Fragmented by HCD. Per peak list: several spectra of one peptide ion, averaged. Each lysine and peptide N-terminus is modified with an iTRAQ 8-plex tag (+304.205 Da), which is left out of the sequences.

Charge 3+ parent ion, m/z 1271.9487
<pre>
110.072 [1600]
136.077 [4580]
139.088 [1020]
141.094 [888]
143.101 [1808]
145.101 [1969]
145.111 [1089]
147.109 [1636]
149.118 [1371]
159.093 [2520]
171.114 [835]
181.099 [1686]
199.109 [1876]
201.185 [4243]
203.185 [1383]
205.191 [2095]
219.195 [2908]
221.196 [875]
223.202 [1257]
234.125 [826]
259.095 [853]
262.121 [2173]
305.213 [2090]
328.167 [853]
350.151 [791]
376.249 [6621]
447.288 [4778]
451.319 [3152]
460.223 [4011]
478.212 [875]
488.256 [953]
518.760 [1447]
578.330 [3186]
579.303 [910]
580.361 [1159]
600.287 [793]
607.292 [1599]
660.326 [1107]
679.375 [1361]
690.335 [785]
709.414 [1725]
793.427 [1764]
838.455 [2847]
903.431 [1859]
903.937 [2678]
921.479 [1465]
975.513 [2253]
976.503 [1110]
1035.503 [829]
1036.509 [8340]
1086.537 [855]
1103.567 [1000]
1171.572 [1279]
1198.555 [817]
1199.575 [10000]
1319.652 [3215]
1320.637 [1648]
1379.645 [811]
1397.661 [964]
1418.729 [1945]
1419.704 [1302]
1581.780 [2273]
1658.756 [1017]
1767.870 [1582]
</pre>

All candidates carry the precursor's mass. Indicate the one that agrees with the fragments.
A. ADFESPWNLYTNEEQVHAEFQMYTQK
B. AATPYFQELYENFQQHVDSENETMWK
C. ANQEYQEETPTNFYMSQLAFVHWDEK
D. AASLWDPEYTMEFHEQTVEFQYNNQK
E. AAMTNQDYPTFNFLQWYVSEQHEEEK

AAMTNQDYPTFNFLQWYVSEQHEEEK, option E.

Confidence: 99%
Peak labels: 1199.575 = b8+, 1036.509 = b7+, 376.249 = b1+, 447.288 = b2+, 136.077 = imm(Y), 460.223 = internal PTFN, 1319.652 = y8+, 578.330 = b3+, 451.319 = y1+, 838.455 = y4+, 159.093 = imm(W), 1581.780 = y10+, 975.513 = y5+, 262.121 = internal FN, 305.213 = intact tag, 1418.729 = y9+, 199.109 = internal PT, 793.427 = b5+, 709.414 = y3+, 181.099 = internal PT-H2O, 1320.637 = y8+ 13C, 110.072 = imm(H), 607.292 = internal PTFNF, 1767.870 = y11+, 921.479 = b6+, 679.375 = b4+, 1171.572 = a8+, 580.361 = y2+, 976.503 = y5+ 13C, 660.326 = y8++, 1658.756 = b12+, 1103.567 = y6+, 1397.661 = b10+, 488.256 = y5++, 478.212 = internal QWY, 1086.537 = y6-NH3+, 259.095 = internal EE, 171.114 = internal PT-CO, 234.125 = internal FN-CO, 1379.645 = b10-H2O+, 350.151 = internal WY